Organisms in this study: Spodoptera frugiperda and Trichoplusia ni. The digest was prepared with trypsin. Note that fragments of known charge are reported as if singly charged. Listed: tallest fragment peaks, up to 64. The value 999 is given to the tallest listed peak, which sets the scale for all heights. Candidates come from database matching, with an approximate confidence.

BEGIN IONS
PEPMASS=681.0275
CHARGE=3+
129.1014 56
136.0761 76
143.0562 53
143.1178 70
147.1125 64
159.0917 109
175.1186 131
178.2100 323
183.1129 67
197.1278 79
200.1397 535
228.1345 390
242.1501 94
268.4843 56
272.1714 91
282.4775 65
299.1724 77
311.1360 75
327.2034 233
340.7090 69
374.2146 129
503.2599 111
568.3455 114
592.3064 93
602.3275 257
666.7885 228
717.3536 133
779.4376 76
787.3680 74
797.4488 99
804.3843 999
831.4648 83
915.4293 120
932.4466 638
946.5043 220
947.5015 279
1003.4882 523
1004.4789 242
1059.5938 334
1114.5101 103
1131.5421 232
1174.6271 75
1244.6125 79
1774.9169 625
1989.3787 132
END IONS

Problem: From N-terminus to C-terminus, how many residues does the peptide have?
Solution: 19 residues in total.

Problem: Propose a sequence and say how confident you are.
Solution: NLVQLGTALQAQSDVEAQR (confident, 99%)

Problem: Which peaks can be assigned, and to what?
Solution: {"804.3843": "y(7)", "932.4466": "y(8)", "200.1397": "a(2)", "1003.4882": "y(9)", "228.1345": "b(2)", "602.3275": "y(5)", "327.2034": "b(3)", "1131.5421": "y(10)", "717.3536": "y(6)", "175.1186": "y(1)", "374.2146": "y(3)", "568.3455": "b(5)", "503.2599": "y(4)", "1114.5101": "y(10)-NH3", "797.4488": "b(8)", "242.1501": "internal QL", "1244.6125": "y(11)", "299.1724": "internal QLG", "779.4376": "b(8)-H2O", "787.3680": "y(7)-NH3"}

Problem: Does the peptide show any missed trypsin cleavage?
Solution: Missed sites: 0.

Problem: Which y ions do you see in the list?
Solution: y1, y3, y4, y5, y6, y7, y8, y9, y10 and y11.

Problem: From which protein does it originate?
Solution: SFRICE_002289 (SFRICE_002289, A0A2H1WPJ2, Spodoptera frugiperda), residues 18 to 36; it is shared, with other genes numbering 2.